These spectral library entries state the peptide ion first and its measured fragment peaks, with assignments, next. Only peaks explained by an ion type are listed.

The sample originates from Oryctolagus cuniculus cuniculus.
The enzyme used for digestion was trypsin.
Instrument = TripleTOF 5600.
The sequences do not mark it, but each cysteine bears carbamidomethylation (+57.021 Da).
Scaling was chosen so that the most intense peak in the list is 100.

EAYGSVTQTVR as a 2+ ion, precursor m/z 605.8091
-----
136.0761/55 [Y immonium]
173.0931/14 [a2]
175.1181/10 [y1]
183.0780/6 [b2-H2O]
193.0983/9 [internal YG-CO]
201.0882/7 [b2]
201.1224/6 [internal VT]
212.1025/6 [internal TQ-H2O]
221.0925/10 [internal YG]
230.1134/8 [internal TQ]
274.1863/4 [y2]
331.1622/4 [internal TQT]
346.1385/5 [b3-H2O]
358.2082/4 [y3-NH3]
375.2348/7 [y3]
486.2671/6 [y4-NH3]
503.2961/17 [y4]
587.3168/4 [y5-NH3]
703.4122/29 [y6]
772.4290/5 [y7-H2O]
790.4414/25 [y7]
829.4526/9 [y8-H2O]
847.4659/100 [y8]
1010.5258/36 [y9]
-----
Reliability: near certain, 99%

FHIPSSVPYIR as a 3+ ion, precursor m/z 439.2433
-----
110.0707/9 [H immonium]
120.0809/4 [F immonium]
136.0745/13 [Y immonium]
175.1186/9 [y1]
233.1279/21 [internal PY-CO]
251.1487/4 [internal HI]
257.1394/12 [a2]
261.1247/14 [internal PY]
271.1756/9 [y2-NH3]
285.1353/89 [b2]
288.2047/9 [y2]
374.2094/3 [internal PYI]
380.2108/4 [b3-H2O]
398.2170/59 [b3]
434.2410/6 [y3-NH3]
451.2673/28 [y3]
531.2935/10 [y4-NH3]
548.3188/100 [y4]
564.2995/5 [b5-H2O]
651.3248/8 [b6-H2O]
669.3318/5 [b6]
-----
Reliability: near certain, 99%

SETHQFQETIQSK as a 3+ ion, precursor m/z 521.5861
-----
110.0709/58 [H immonium]
120.0805/57 [F immonium]
129.1036/47 [y1-H2O]
147.1132/62 [y1]
189.0853/47 [a2]
234.1457/70 [y2]
345.1767/100 [y3-NH3]
362.2060/53 [y3]
576.3347/90 [y5]
583.2485/84 [b5]
705.3799/72 [y6]
-----
Reliability: near certain, 99%